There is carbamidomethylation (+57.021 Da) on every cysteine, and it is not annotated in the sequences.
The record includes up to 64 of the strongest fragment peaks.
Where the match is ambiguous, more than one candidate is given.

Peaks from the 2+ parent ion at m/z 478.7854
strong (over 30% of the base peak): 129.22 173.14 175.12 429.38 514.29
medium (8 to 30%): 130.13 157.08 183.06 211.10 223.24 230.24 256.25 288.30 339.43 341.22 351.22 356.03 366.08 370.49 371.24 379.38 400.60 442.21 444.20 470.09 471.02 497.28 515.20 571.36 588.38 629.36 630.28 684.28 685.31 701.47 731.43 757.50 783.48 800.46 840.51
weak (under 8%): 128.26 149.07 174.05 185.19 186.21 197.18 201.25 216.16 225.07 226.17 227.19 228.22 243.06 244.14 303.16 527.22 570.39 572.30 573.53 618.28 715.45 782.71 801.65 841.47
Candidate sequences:
- VGVLEAGRR - 0.99
Modifications: none
Theoretical neutral mass: 955.5563 Da
Error: -0.1 ppm
Backbone bonds with an ion: 6 of 8
Protein match: Cholesterol oxidase (MSMEG_1604, A0QSU5)
Taxon: Mycolicibacterium smegmatis
Peaks accounted for:
129.22 a2
157.08 b2
175.12 y1
230.24 y4^2
256.25 b3
351.22 b4-H2O or y6^2
371.24 y3-NH3
429.38 y8^2
442.21 y4-NH3
470.09 p-H2O^2
570.39 y5-H2O
571.36 y5-NH3
572.30 y5-NH3 isotope
588.38 y5
701.47 y6
783.48 y7-NH3
800.46 y7
801.65 y7 isotope
840.51 y8-NH3
841.47 y8-NH3 isotope

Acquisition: The biological source of the sample is Mycolicibacterium smegmatis. The protease here was trypsin. Spectrometer: Orbitrap Fusion. Low-resolution MS/MS; allow 0.5 m/z on fragment masses.